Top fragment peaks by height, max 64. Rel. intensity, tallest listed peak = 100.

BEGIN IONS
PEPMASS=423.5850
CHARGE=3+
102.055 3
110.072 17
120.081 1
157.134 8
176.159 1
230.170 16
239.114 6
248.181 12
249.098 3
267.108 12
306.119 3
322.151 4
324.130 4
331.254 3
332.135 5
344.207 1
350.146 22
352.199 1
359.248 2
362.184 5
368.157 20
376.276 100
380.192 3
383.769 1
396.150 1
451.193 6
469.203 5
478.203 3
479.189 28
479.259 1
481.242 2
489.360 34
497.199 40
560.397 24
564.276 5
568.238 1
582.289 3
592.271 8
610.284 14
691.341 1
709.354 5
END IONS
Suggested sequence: ETHEIVALK[+229.1629]
Confidence: more likely than not
Could also be: ETHEIVAIK[+229.1629] (less likely)
The sequence fits with Ile and with Leu.
Measured neutral mass: 1267.733 Da
Peaks accounted for (best match): 376.276 -> y1 +K[+229.1629], 489.360 -> y2 +L, 560.397 -> y3 +A, 368.157 -> b3 +ETH, 497.199 -> b4 +E, 610.284 -> b5 +I, 709.354 -> b6 +V, 359.248 -> y1-NH3, 350.146 -> b3-H2O, 479.189 -> b4-H2O, 592.271 -> b5-H2O, 691.341 -> b6-H2O, 102.055 -> a1, 469.203 -> a4, 582.289 -> a5, 239.114 -> internal TH, 249.098 -> internal HE-H2O, 267.108 -> internal HE, 362.184 -> internal HEI-H2O, 380.192 -> internal HEI, 479.259 -> internal HEIV, 481.242 -> internal THEI, 110.072 -> immonium H, 230.170 -> whole tag

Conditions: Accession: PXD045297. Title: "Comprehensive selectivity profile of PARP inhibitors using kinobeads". Sample organism: Homo sapiens. Conditions of this sample: material: lysate mix of HEK293, K-562, HepG2 cells and placenta; method: kinobeads pull-down, TMT labelled. The proteins had been digested by trypsin.